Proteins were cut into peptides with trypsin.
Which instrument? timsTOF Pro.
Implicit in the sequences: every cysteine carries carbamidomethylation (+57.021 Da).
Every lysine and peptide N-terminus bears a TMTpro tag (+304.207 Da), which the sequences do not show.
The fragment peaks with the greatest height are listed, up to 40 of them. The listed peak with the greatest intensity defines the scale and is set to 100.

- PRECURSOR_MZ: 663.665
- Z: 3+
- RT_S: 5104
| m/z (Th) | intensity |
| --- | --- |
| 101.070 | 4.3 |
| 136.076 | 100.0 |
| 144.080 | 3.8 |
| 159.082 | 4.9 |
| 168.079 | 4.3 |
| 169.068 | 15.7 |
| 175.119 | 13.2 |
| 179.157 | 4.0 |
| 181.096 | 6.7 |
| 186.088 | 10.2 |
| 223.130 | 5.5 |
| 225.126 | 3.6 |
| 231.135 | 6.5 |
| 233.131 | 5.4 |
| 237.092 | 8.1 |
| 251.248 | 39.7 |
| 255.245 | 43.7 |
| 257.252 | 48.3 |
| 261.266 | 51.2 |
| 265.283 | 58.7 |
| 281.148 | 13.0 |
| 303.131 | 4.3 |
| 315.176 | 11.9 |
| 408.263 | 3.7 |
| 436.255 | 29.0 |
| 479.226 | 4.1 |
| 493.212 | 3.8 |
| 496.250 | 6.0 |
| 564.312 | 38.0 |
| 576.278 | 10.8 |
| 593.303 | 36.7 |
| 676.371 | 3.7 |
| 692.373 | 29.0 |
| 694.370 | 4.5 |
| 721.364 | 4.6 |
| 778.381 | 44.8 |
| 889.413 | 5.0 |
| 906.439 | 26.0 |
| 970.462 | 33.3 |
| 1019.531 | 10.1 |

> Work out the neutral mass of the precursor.
Neutral mass = 3 × (m/z − 1.00728) = 1987.973 Da.

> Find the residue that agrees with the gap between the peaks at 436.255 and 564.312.
Here the gap is 128.057, a match for glutamine (Q) with its residue mass of 128.059.

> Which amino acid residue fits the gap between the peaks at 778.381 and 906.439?
The match is glutamine (Q): gap 128.058, residue mass 128.059.

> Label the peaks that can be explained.
175.119 -> y1 +R, 496.250 -> y4 +YGT, 593.303 -> y5 +P, 721.364 -> y6 +Q, 778.381 -> y7 +G, 906.439 -> y8 +Q, 1019.531 -> y9 +L, 436.255 -> b1 +M, 564.312 -> b2 +Q, 692.373 -> b3 +Q, 970.462 -> b5 +YD, 315.176 -> y3-18, 479.226 -> y4-17, 576.278 -> y5-17, 889.413 -> y8-17, 408.263 -> a1, 186.088 -> internal-QG, 101.070 -> imm. Q, 136.076 -> imm. Y

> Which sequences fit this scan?
MQQYDLQGQPYGTR (99%)

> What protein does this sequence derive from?
BOS complex subunit NCLN (I79_013824, G3HSJ1), residues 51 to 64; number of other genes with the same peptide: 1.